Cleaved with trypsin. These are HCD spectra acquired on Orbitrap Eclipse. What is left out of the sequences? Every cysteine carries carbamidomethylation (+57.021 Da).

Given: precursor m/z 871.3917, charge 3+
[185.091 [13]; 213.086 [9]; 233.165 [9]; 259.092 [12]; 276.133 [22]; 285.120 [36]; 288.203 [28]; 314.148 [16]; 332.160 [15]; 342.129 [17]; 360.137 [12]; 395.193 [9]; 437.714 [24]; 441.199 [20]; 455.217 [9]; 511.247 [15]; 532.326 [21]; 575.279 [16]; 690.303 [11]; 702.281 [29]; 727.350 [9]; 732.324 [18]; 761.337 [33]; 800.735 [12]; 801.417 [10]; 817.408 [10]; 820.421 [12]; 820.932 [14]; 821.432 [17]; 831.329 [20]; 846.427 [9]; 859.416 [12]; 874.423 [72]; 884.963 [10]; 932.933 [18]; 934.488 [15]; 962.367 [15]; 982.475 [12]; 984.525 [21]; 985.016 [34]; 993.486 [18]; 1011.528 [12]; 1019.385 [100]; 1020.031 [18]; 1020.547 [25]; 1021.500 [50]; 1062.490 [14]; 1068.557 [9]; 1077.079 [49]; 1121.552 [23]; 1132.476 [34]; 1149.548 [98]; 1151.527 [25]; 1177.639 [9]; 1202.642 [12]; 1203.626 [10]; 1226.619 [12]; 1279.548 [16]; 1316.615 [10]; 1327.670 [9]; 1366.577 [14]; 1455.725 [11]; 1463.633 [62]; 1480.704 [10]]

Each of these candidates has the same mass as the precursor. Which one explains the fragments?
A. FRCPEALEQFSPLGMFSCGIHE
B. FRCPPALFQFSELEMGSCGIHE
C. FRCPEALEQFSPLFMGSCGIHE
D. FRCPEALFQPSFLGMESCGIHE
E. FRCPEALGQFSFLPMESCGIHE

FRCPEALFQPSFLGMESCGIHE, labeled D.

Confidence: 99%
Peak identities:
185.091 int. PS
276.133 int. FQ
285.120 y2
314.148 int. PSF-H2O
332.160 int. PSF
437.714 b7(2+)
455.217 y4
511.247 b8(2+)
575.279 b9(2+)
690.303 b5
702.281 y6
732.324 y13(2+)
761.337 b6
817.408 b14-NH3(2+)
831.329 y7
846.427 a7
874.423 b7
962.367 y8
1019.385 y9
1021.500 b8
1121.552 a9
1132.476 y10
1149.548 b9
1279.548 y11
1316.615 b11-NH3
1366.577 y12
1463.633 y13
1480.704 b12